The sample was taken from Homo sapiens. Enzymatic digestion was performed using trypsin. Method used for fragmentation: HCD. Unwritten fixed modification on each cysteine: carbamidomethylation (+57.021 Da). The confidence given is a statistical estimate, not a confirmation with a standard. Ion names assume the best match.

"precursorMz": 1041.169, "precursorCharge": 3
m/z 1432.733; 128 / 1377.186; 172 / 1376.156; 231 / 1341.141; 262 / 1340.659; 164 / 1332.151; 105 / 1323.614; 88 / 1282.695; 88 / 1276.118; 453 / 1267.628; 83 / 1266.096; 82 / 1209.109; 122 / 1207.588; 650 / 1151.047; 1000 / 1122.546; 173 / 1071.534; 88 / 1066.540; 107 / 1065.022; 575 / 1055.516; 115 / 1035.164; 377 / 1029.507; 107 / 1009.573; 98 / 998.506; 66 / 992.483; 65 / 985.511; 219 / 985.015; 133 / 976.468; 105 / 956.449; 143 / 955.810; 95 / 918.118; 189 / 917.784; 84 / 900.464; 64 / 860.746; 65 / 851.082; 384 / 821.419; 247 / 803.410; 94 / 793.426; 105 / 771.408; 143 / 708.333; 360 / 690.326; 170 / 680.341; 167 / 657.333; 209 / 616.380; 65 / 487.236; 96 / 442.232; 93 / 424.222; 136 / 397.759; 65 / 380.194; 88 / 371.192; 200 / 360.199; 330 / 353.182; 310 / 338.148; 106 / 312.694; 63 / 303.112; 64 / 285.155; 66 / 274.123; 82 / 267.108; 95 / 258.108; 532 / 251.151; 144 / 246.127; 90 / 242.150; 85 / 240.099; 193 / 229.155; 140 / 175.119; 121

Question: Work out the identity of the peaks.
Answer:
175.119	y1 +R
360.199	y4 +GGA
657.333	y7 +PAE
487.236	y9(2+) +CR
771.408	y14(2+)
985.015	y18(2+)
1065.022	y19(2+) +C
1122.546	y20(2+) +D
1151.047	y21(2+) +G
1207.588	y22(2+) +L
1276.118	y23(2+) +H
1340.659	y24(2+) +E
1376.156	y25(2+) +A
258.108	b2 +EQ
371.192	b3 +L
442.232	b4 +A
708.333	b6 +EH
821.419	b7 +L
1323.614	b12
956.449	y9-NH3
1055.516	y10-NH3
240.099	b2-H2O
353.182	b3-H2O
424.222	b4-H2O
690.326	b6-H2O
803.410	b7-H2O
680.341	a6
793.426	a7
1035.164	parent-H2O(3+)
242.150	internal-QL
251.151	internal-HL
267.108	internal-EH
338.148	internal-AEH
380.194	internal-EHL
985.511	y18(2+)+i

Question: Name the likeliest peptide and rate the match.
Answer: EQLAEHLGDCGLQEGWLLVCRPAEGGAR
Estimated confidence: confident, 99%

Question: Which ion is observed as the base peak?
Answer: m/z 1151.047 is labelled y21(2+), which refers to the last 21 residues (GDCGLQEGWLLVCRPAEGGAR), charge 2+.

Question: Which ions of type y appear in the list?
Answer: y1, y4, y7, y9, y14, y18, y19, y20, y21, y22, y23, y24 and y25.

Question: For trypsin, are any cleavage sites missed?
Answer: No, none.